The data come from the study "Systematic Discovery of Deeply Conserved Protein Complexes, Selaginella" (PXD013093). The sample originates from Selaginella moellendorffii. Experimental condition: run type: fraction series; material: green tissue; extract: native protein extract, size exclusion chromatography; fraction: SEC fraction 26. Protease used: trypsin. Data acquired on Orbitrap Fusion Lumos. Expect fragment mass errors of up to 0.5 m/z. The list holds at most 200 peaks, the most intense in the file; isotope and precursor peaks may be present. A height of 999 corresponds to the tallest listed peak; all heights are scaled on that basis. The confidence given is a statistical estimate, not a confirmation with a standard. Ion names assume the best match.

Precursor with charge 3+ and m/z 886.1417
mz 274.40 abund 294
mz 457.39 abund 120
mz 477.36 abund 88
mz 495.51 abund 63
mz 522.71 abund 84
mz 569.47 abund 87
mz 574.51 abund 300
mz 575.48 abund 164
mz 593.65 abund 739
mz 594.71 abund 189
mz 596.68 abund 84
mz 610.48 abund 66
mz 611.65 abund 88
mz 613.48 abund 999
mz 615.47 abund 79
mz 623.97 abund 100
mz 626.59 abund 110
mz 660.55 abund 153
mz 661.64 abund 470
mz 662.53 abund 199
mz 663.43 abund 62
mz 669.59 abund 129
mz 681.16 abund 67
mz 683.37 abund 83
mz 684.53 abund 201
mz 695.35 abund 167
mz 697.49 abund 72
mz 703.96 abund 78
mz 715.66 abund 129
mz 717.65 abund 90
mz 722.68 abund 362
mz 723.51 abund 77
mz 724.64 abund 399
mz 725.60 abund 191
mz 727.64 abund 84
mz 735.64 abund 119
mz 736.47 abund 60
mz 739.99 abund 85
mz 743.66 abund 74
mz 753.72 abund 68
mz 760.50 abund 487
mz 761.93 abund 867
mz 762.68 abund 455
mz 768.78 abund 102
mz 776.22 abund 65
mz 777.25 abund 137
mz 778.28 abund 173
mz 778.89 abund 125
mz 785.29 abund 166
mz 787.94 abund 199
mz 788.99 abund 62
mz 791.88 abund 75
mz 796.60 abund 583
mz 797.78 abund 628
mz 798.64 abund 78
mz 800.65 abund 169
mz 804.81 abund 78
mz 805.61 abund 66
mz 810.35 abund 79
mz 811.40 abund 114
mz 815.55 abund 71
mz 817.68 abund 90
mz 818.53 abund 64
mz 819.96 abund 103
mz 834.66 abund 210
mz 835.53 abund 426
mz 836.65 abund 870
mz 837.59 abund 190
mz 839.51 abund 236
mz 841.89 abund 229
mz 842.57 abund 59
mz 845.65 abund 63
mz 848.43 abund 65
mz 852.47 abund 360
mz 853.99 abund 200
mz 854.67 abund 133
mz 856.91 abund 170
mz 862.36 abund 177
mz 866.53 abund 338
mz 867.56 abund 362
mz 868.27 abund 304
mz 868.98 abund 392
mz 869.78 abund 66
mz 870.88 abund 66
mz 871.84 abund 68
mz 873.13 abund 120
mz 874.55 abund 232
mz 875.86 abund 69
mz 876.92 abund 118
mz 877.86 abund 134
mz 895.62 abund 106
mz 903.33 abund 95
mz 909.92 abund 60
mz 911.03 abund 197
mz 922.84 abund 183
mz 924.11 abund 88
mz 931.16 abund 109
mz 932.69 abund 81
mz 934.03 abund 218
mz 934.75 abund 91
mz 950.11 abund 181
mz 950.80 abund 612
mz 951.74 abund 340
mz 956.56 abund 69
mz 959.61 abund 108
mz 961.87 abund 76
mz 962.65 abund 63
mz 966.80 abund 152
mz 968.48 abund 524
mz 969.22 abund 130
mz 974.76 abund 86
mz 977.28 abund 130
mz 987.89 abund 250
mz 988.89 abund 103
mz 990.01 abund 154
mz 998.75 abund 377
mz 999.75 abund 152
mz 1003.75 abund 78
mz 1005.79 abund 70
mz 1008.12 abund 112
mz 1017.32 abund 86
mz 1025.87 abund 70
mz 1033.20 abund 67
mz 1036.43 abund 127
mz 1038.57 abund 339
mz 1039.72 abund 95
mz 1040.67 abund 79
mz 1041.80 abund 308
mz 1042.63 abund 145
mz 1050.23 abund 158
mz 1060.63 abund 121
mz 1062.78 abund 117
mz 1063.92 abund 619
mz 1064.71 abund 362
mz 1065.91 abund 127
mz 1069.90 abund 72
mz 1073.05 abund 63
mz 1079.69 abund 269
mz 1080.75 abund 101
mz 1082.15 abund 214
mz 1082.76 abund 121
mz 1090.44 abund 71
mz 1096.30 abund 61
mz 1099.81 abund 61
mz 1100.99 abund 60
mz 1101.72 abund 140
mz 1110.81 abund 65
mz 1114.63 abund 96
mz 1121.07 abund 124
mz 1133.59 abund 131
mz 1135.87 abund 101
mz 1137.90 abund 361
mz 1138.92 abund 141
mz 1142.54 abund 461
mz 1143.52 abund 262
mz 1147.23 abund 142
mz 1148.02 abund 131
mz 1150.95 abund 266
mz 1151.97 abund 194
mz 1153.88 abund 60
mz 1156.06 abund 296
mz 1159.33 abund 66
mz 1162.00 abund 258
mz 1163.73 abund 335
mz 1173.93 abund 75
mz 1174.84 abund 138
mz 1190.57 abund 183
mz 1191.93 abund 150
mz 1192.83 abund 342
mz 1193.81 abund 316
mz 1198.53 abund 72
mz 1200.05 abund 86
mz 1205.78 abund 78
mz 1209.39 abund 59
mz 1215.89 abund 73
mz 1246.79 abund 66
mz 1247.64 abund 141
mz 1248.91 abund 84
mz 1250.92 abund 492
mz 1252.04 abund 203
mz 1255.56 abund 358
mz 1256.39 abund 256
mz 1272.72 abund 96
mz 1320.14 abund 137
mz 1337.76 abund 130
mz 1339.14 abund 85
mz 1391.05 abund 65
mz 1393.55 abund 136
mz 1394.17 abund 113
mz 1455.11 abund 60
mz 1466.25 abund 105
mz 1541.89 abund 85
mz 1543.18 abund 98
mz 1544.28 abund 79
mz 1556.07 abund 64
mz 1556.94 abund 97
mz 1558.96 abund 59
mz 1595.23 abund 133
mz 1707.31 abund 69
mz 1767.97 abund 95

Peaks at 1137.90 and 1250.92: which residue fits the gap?
A residue mass of 113.08, that of leucine or isoleucine (L/I), matches the observed gap of 113.02.

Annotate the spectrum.
722.68: y6
836.65: y7
950.80: y8
1063.92: y9
1191.93: y11
596.68: y11 2+
760.50: y14 2+
810.35: y15 2+
931.16: y17 2+
987.89: y18 2+
1150.95: y21 2+
796.60: b8
1137.90: b11
1250.92: b12
669.59: b13 2+
761.93: b15 2+
797.78: b16 2+
1707.31: b17
968.48: b19 2+
1156.06: b22 2+
932.69: y8-H2O
1173.93: y11-H2O
1174.84: y11-NH3
724.64: b14-H2O 2+
723.51: y6 isotope
837.59: y7 isotope
951.74: y8 isotope
1138.92: b11 isotope
1252.04: b12 isotope

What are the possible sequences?
#1 AGLDPQTILEVLSQGAINNPMFSLK | 99%

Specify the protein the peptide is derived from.
SHSP domain-containing protein (SELMODRAFT_440437, D8RBR7), residues 328 to 352.

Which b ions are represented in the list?
b8, b11, b12, b13, b15, b16, b17, b19 and b22.

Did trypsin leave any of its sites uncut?
Zero.

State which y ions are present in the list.
y6, y7, y8, y9, y11, y14, y15, y17, y18 and y21.